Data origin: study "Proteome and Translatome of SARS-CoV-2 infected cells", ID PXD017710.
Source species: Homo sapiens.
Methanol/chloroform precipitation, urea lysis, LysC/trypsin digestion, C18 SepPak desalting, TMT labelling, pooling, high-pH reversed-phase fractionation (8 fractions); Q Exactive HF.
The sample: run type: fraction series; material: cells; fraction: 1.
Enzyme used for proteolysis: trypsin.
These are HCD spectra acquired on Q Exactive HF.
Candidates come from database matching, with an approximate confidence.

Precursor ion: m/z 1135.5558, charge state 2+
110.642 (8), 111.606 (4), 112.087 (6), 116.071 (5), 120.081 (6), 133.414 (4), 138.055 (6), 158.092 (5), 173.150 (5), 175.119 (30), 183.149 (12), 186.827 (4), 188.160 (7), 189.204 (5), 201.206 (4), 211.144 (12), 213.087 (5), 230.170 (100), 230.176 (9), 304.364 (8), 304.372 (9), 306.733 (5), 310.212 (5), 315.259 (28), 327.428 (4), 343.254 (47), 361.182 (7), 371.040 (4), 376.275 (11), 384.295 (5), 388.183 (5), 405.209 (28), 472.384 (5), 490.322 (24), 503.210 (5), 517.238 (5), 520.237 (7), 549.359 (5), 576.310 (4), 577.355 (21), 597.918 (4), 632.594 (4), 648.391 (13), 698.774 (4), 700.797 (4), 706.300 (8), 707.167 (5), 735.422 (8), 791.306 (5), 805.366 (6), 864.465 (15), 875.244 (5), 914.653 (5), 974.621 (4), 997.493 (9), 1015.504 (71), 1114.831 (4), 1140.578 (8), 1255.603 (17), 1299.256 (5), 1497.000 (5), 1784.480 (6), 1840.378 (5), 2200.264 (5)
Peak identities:
intact tag: 230.170
y9: 1015.504
b1: 343.254
y1: 175.119
a1: 315.259
y3: 405.209
b2: 490.322
b3: 577.355
b9: 1255.603
b6: 864.465
b4: 648.391
int. PL: 211.144
int. PL-CO: 183.149
y9-H2O: 997.493
y6: 706.300
b8: 1140.578
b5: 735.422
y4: 520.237
Imm-R-NH3: 112.087
y7: 805.366
Imm-F: 120.081
y3-NH3: 388.183
int. DP: 213.087
y4-NH3: 503.210
y1-NH3: 158.092
int. PLV: 310.212
a3: 549.359
Putative IDs:
  [+229.1629]-LFSASEFEDPLVGEDTER (very high, 99%)
Modified residues: a TMT 6/10/11-plex tag on the N-terminus | Formula: C97[13C]4H153N22[15N]O36 | Precursor error: +0.8 ppm | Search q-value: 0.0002 | Protein match: Squalene synthase (FDFT1, P37268) | Taxon: Homo sapiens | Measured neutral mass: 2269.097 Da